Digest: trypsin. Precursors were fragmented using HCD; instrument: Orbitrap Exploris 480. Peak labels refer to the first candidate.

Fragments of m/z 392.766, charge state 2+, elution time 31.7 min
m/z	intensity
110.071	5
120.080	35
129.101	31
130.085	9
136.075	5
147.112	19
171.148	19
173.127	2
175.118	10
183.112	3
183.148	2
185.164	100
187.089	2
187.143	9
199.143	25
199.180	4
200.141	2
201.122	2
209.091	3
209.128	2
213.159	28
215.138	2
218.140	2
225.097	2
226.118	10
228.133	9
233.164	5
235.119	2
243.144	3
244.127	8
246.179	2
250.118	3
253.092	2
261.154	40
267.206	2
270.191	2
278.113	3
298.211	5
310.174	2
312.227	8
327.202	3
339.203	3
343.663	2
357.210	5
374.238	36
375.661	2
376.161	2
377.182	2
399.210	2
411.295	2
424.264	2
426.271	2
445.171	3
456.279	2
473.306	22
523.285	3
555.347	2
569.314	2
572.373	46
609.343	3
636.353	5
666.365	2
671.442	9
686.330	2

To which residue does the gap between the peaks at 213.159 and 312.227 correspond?
For a gap of 99.068, the match is valine (V), with residue mass 99.068.

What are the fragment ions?
a2: 185.164
y5: 572.373
y2: 261.154
y3: 374.238
y1-H2O: 129.101
b2: 213.159
internal VV: 199.143
y4: 473.306
y1: 147.112
internal VV-CO: 171.148
y6: 671.442
y1-NH3: 130.085
internal LN: 228.133
b3: 312.227
y2-NH3: 244.127
internal VVV: 298.211
y3-NH3: 357.210
internal VLN: 327.202
y2-H2O: 243.144
y5-NH3: 555.347
b4: 411.295
internal VVLN: 426.271
y4-NH3: 456.279

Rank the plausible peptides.
LVVVLNK (99%)

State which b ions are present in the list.
b2, b3 and b4.